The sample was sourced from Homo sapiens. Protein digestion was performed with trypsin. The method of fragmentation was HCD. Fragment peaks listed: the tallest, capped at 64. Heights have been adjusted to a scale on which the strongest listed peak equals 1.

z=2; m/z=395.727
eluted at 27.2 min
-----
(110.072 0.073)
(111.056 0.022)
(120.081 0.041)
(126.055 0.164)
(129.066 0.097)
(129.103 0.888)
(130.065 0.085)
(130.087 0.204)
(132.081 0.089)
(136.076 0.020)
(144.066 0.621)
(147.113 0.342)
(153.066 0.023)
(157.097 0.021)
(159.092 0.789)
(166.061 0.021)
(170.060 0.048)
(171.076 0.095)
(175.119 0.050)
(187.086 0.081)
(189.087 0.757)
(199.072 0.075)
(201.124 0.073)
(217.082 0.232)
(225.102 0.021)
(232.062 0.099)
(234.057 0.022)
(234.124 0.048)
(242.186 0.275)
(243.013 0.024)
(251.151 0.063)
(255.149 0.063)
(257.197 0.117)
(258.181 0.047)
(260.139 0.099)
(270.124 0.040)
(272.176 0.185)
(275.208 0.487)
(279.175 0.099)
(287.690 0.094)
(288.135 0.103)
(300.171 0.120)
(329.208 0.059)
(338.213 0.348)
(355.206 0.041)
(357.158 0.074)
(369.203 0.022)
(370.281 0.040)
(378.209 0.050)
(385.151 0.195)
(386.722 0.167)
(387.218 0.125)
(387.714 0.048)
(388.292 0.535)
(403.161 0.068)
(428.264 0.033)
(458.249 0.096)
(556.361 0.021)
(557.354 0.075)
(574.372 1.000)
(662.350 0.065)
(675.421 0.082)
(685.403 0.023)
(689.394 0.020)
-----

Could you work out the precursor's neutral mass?
In daltons, 789.439, from (m/z − 1.00728) × 2.

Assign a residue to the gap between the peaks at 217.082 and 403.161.
Measured gap 186.079 versus residue mass 186.079: a match to tryptophan (W).

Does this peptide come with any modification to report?
None to report.

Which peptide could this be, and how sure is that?
- DTWLKK	very strong

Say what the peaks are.
574.37 [y4], 129.10 [y1-H2O], 159.09 [imm(W)], 189.09 [a2], 388.29 [y3], 275.21 [y2], 338.21 [y5++], 147.11 [y1], 242.19 [internal LK], 217.08 [b2], 130.09 [y1-NH3], 385.15 [b3-H2O], 272.18 [internal WL-CO], 386.72 [prec-H2O++], 387.22 [prec-NH3++], 300.17 [internal WL], 257.20 [y2-H2O], 288.14 [internal TW], 260.14 [internal TW-CO], 279.18 [y4-NH3++], 287.69 [y4++], 675.42 [y5], 199.07 [b2-H2O], 403.16 [b3], 329.21 [y5-H2O++], 258.18 [y2-NH3], 370.28 [y3-H2O], 270.12 [internal TW-H2O], 428.26 [internal WLK], 556.36 [y4-H2O]

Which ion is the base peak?
mz=574.372; ion=y4; description=the last 4 residues (WLKK), charge 1+

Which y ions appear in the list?
y1, y2, y3, y4 and y5.

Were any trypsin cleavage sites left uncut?
1, namely after K5.

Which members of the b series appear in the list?
b2 and b3.